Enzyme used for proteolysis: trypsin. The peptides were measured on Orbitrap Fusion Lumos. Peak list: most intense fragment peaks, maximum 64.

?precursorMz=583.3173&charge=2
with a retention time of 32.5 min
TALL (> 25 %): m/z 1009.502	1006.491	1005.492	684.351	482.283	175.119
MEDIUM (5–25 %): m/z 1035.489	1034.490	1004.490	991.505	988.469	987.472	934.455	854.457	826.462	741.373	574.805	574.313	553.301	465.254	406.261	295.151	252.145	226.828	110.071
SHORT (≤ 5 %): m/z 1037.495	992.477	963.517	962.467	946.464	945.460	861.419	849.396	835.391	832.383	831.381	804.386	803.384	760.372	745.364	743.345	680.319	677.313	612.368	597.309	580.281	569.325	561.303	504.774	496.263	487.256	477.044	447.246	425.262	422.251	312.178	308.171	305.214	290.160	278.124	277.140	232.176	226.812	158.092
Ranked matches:
1. (+304.21)-TYDGIHR 0.99
Chemical formula: C45[13C]7H81N13[15N]2O15; Theoretical neutral mass: 1164.6212 Da; Matched intensity: 43%; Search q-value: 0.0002; Observed mass: 1164.620 Da; Residues the ladder does not order: none
Assignments: 175.119 = y1+; 312.178 = y2+; 425.262 = y3+; 482.283 = y4+; 597.309 = y5+; 760.372 = y6+; 406.261 = b1+; 569.325 = b2+; 684.351 = b3+; 741.373 = b4+; 854.457 = b5+; 496.263 = b6++; 158.092 = y1-NH3+; 295.151 = y2-NH3+; 465.254 = y4-NH3+; 580.281 = y5-NH3+; 743.345 = y6-NH3+; 487.256 = b6-H2O++; 826.462 = a5+; 574.313 = p-H2O++; 574.805 = p-NH3++; 308.171 = int(GIH); 110.071 = imm(H); 305.214 = cleaved tag